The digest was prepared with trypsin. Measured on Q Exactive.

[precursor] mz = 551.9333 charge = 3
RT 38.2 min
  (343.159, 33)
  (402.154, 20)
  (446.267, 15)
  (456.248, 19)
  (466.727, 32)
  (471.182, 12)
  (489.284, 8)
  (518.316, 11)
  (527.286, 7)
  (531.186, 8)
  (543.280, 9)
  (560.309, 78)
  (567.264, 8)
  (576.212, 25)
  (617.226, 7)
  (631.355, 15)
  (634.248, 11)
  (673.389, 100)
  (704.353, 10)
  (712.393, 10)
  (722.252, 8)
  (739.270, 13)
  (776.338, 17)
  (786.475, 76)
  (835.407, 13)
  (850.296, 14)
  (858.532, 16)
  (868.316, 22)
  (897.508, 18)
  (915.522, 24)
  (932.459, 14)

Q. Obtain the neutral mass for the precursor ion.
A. By the relation M = (m/z − 1.00728) × 3, M is 1652.778 Da.

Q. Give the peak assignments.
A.
446.267	y4
560.309	y5
673.389	y6
786.475	y7
915.522	y8
402.154	b4
576.212	b5
739.270	b6
868.316	b7
543.280	y5-NH3
897.508	y8-H2O
722.252	b6-NH3
850.296	b7-H2O
456.248	internal LLND

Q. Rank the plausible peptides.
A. TGNEC[Propionamide]YELLNDLAK (85%)